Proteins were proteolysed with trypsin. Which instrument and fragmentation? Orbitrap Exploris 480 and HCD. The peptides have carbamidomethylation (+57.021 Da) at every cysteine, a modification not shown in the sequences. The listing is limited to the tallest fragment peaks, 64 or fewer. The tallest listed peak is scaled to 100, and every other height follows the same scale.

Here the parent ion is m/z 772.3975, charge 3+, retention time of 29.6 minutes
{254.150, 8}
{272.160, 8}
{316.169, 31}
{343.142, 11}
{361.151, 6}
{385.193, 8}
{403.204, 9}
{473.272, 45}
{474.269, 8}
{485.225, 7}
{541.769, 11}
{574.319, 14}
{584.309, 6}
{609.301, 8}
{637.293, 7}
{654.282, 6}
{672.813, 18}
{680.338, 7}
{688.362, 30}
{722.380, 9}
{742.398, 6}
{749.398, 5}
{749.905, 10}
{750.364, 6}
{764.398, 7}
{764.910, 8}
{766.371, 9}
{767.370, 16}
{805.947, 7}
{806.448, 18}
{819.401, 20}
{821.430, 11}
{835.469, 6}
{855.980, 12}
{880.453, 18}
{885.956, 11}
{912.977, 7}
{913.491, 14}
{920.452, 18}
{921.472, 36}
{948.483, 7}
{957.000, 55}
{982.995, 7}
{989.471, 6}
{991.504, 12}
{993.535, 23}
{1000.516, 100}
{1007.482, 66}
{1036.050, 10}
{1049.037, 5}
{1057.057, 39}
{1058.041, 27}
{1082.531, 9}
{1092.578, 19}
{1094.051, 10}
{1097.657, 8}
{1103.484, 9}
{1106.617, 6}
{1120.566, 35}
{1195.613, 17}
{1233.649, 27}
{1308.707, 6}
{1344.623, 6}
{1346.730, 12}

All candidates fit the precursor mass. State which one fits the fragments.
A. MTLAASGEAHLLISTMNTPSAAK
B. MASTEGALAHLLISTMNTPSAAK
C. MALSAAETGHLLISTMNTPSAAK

(C)

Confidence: high, 99%
Peak labels: 272.16 (y3-NH3+), 316.17 (b3+), 385.19 (b4-H2O+), 403.20 (b4+), 473.27 (y5+), 485.23 (b10++), 541.77 (b11++), 574.32 (y6+), 688.36 (y7+), 742.40 (y14++), 819.40 (y8+), 821.43 (y16++), 885.96 (y17++), 920.45 (y9+), 921.47 (y18++), 948.48 (y19-NH3++), 957.00 (y19++), 989.47 (y10-H2O+), 991.50 (y20-H2O++), 1000.52 (y20++), 1007.48 (y10+), 1057.06 (y21++), 1082.53 (b11+), 1092.58 (y22++), 1120.57 (y11+), 1195.61 (b12+), 1233.65 (y12+), 1308.71 (b13+), 1346.73 (y13+)